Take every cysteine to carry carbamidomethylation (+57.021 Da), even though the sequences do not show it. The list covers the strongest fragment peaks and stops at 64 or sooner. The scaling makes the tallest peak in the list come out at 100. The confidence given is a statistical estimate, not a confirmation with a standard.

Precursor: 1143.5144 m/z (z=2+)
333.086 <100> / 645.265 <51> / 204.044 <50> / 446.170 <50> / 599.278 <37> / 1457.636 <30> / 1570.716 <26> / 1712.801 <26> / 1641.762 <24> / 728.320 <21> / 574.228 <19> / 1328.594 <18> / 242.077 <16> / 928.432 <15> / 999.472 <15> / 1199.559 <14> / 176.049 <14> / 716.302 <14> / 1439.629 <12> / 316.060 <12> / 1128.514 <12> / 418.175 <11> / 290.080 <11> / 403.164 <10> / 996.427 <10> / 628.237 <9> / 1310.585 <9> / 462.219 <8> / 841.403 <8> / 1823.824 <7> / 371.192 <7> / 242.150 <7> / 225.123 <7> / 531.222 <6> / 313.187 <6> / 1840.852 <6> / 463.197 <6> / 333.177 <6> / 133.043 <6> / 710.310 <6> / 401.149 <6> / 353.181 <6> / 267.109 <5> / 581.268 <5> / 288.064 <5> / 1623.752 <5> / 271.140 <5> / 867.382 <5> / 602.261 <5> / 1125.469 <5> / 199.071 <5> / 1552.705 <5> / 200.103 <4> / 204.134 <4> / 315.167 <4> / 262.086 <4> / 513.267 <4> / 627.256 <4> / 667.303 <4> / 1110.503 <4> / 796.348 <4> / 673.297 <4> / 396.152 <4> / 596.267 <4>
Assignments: y2 +GK = 204.134 | y3 +E = 333.177 | y4 +E = 462.219 | y5 +H = 599.278 | y6 +E = 728.320 | y7 +L = 841.403 | y8 +S = 928.432 | y9 +A = 999.472 | y10 +E = 1128.514 | y11 +A = 1199.559 | y12 +E = 1328.594 | y13 +E = 1457.636 | y14 +L = 1570.716 | y15 +A = 1641.762 | y16 +A = 1712.801 | y17 +Q = 1840.852 | b1 +[Carbamyl]-C = 204.044 | b2 +E = 333.086 | b3 +L = 446.170 | b4 +Q = 574.228 | b5 +A = 645.265 | b6 +A = 716.302 | y3-H2O = 315.167 | y5-H2O = 581.268 | y6-H2O = 710.310 | y10-H2O = 1110.503 | y12-H2O = 1310.585 | y13-H2O = 1439.629 | y14-H2O = 1552.705 | y15-H2O = 1623.752 | y17-NH3 = 1823.824 | b5-H2O = 627.256 | b5-NH3 = 628.237 | a1 = 176.049 | a3 = 418.175 | internal QA = 200.103 | internal LQ = 242.150 | internal EH = 267.109 | internal QAA = 271.140 | internal LQA = 313.187 | internal ELQ-H2O = 353.181 | internal ELQ = 371.192 | internal EHE = 396.152 | imm. C(cam) = 133.043
Rank 1: [Carbamyl]-CELQAALEEAEASLEHEEGK
Confidence: 0.70
Lower-ranked matches: [Carbamyl]-CEIQAALEEAEASLEHEEGK 0.30
The I/L forms fit the peaks equally well.
Precursor neutral mass: 2285.014 Da

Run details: Source organism: Homo sapiens. Experimental condition: clinical group: histologically normal; time: adult; material: esophagus; extract: basic reversed-phase peptide fractionation; method: basic reversed-phase fractionation, LTQ Orbitrap Elite; fraction: 12. The peptides come from proteins digested with trypsin. The spectra were recorded with HCD fragmentation.